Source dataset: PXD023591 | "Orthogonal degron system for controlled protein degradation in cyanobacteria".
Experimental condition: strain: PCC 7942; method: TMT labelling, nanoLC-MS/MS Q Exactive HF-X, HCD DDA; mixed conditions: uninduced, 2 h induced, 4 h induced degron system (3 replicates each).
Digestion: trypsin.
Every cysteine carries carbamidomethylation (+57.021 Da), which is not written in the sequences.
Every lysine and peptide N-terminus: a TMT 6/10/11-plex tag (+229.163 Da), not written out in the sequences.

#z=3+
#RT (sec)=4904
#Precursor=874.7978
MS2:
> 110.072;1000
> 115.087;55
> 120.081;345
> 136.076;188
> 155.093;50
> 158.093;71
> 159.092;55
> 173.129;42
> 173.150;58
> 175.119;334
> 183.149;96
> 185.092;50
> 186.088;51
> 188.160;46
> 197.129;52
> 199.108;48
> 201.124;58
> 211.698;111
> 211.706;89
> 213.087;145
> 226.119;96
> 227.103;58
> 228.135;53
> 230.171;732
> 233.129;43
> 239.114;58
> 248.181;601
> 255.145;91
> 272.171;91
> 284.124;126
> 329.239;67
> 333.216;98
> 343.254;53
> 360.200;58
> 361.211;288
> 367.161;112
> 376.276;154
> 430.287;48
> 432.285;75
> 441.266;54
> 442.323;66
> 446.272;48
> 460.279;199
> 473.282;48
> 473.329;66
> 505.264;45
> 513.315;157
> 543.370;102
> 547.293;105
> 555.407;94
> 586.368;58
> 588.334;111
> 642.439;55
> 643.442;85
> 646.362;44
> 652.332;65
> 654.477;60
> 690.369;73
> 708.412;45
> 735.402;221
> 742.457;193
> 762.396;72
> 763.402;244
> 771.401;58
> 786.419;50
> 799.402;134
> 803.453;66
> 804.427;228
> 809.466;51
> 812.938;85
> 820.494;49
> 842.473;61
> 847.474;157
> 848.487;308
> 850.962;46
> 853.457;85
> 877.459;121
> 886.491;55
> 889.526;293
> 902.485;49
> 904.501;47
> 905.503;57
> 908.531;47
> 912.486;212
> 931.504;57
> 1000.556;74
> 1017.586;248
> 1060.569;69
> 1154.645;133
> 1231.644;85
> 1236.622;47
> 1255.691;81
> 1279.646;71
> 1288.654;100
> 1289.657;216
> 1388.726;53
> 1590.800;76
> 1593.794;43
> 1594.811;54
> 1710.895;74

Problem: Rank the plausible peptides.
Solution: M(ox)QFFLPDATATHQFGVLLGQR - confident, 99%

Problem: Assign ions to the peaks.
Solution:
| m/z | ion |
|---|---|
| 110.07 | H immonium |
| 120.08 | F immonium |
| 158.09 | y1-17 |
| 175.12 | y1 |
| 230.17 | tag ion |
| 284.12 | int PDA |
| 360.20 | y3 |
| 441.27 | b2-64 |
| 473.28 | y4 |
| 505.26 | b2 |
| 586.37 | y5 |
| 588.33 | b3-64 |
| 652.33 | b3 |
| 735.40 | b4-64 |
| 742.46 | y7 |
| 771.40 | a4 |
| 799.40 | b4 |
| 848.49 | b5-64 |
| 853.46 | precursor-64(3+) |
| 889.53 | y8 |
| 912.49 | b5 |
| 1000.56 | y9-17 |
| 1017.59 | y9 |
| 1060.57 | b7-64 |
| 1154.65 | y10 |
| 1255.69 | y11 |
| 1710.90 | y16 |

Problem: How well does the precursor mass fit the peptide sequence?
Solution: Referenced to the computed m/z of 874.7948, the error is +3.4 ppm.

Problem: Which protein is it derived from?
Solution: tRNA threonylcarbamoyladenosine biosynthesis protein TsaE (Synpcc7942_0387, Q31RA0), residues 1 to 21.

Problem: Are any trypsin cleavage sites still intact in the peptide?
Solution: Missed cleavages: none.

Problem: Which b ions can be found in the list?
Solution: b2, b3, b4 and b5.